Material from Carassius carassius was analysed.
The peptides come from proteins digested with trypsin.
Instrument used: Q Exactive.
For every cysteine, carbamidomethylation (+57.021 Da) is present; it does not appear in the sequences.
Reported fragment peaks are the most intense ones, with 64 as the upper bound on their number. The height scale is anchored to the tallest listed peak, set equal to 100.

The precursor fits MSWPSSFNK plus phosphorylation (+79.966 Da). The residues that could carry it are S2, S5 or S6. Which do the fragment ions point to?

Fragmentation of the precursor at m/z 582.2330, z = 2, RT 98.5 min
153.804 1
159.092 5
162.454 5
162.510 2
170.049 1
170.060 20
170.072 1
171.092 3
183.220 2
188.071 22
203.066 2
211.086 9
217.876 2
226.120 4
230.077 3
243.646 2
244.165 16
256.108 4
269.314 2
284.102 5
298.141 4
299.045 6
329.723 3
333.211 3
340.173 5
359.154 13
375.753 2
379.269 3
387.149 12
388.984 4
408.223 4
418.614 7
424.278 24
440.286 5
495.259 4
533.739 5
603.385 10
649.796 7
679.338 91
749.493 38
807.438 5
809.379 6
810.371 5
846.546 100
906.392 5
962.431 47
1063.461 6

b2 at 299.045, y6 2+ at 340.173 and y6 at 679.338 can be explained by S2 but not by S5. ion(s): b2 at 299.045, y6 2+ at 340.173 and y6 at 679.338 | fits: S2 | does not fit: S6. The site is S2: MS[+79.9663]WPSSFNK.

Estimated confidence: 0.95
What each peak is: imm. W (159.09), b2 (299.05), y6 2+ (340.17), b3-H3PO4 (387.15), y3 (408.22), y4 (495.26), y6 (679.34)